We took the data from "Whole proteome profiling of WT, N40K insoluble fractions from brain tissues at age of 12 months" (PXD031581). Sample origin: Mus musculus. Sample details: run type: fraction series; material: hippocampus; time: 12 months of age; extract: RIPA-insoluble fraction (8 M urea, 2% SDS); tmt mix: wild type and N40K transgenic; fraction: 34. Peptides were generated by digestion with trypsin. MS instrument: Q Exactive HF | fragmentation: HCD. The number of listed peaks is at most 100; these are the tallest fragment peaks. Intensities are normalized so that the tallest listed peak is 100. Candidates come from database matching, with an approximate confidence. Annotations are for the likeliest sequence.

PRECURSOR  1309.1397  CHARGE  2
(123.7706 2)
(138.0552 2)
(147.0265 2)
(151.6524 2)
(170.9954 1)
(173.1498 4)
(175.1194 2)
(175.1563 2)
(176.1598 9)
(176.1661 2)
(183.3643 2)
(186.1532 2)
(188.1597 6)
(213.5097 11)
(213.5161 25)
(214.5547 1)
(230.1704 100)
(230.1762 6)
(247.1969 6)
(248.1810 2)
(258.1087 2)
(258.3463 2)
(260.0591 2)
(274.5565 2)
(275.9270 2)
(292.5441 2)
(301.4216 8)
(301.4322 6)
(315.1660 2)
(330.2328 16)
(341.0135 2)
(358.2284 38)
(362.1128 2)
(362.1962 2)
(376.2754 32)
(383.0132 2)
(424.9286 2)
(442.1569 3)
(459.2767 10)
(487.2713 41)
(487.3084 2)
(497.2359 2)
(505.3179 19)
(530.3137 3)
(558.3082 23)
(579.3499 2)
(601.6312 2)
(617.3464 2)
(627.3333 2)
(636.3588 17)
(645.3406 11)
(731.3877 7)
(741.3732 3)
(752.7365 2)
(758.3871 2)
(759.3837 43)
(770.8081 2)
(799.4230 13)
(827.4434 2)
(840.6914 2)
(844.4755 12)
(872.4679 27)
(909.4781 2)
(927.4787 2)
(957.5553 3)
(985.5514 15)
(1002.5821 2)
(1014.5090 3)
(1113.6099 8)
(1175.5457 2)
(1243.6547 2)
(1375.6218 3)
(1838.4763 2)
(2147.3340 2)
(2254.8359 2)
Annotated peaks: y1 +K(tmt) at 376.28, y2 +E at 505.32, y3 +M at 636.36, y4 +Y at 799.42, y5 +Q at 927.48, y6 +S at 1014.51, y9 +SNC(cam) at 1375.62, b1 +(tmt)-Q at 358.23, b2 +E at 487.27, b3 +A at 558.31, b4 +S at 645.34, b5 +N at 759.38, b6 +L at 872.47, b7 +L at 985.55, b8 +Q at 1113.61, y2-H2O at 487.31, y5-H2O at 909.48, b4-H2O at 627.33, b5-H2O at 741.37, a1 at 330.23, a2 at 459.28, a3 at 530.31, a4 at 617.35, a5 at 731.39, a6 at 844.48, a7 at 957.56, internal QE at 258.11, internal SNL at 315.17, internal SNC(cam) at 362.11, cleaved tag at 230.17
Putative IDs: {"(tmt)-QEASNLLQESNC(cam)SQYMEK(tmt)": "99%"}
Monoisotopic mass: 2616.2565 Da
Precursor error: +3.2 ppm
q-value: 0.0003
Protein: Cullin-2 (Cul2, Q9D4H8)
Protein's organism: Mus musculus
Order not fixed by the main ion series: S10-C12